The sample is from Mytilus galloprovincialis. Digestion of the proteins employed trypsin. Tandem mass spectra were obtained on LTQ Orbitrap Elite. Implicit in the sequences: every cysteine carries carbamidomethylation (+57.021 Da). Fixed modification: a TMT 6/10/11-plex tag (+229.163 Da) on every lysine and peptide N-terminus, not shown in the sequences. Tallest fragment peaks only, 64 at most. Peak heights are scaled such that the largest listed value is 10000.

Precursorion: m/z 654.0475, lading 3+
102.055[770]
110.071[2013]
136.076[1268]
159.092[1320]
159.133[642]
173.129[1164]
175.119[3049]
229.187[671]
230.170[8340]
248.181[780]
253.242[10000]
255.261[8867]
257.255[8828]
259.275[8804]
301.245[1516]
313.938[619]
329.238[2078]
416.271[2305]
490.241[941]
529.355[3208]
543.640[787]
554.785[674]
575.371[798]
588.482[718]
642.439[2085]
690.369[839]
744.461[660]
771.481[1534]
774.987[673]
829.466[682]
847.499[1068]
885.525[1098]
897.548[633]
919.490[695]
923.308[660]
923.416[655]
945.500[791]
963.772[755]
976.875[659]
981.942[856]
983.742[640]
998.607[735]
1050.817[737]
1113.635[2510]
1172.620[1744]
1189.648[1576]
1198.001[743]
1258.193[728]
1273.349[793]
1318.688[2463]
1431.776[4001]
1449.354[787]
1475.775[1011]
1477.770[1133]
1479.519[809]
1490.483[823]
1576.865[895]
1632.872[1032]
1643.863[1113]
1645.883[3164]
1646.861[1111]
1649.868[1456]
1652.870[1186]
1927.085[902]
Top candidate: VSILENLDKWER, confident
Modifications: only the fixed ones | Chemical formula: C83[13C]8H148N20[15N]2O25 | Monoisotopic mass: 1959.1195 Da | Mass error: +0.6 ppm | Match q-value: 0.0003 | Organism: Mytilus galloprovincialis | Measured neutral mass: 1959.121 Da | Order not fixed by the main ion series: W10-E11
Assignments:
102.055[770] imm E
110.071[2013] n/a
136.076[1268] n/a
159.092[1320] imm W
159.133[642] n/a
173.129[1164] n/a
175.119[3049] y1
229.187[671] n/a
230.170[8340] intact tag
248.181[780] n/a
253.242[10000] n/a
255.261[8867] n/a
257.255[8828] n/a
259.275[8804] n/a
301.245[1516] a1
313.938[619] n/a
329.238[2078] b1
416.271[2305] b2
490.241[941] y3
529.355[3208] b3
543.640[787] n/a
554.785[674] n/a
575.371[798] n/a
588.482[718] n/a
642.439[2085] b4
690.369[839] n/a
744.461[660] n/a
771.481[1534] b5
774.987[673] n/a
829.466[682] n/a
847.499[1068] y4
885.525[1098] b6
897.548[633] n/a
919.490[695] n/a
923.308[660] n/a
923.416[655] n/a
945.500[791] y5-NH3
963.772[755] n/a
976.875[659] n/a
981.942[856] n/a
983.742[640] n/a
998.607[735] b7
1050.817[737] n/a
1113.635[2510] b8
1172.620[1744] y7-NH3
1189.648[1576] y7
1198.001[743] n/a
1258.193[728] n/a
1273.349[793] n/a
1318.688[2463] y8
1431.776[4001] y9
1449.354[787] n/a
1475.775[1011] n/a
1477.770[1133] n/a
1479.519[809] n/a
1490.483[823] n/a
1576.865[895] n/a
1632.872[1032] n/a
1643.863[1113] n/a
1645.883[3164] n/a
1646.861[1111] n/a
1649.868[1456] n/a
1652.870[1186] n/a
1927.085[902] n/a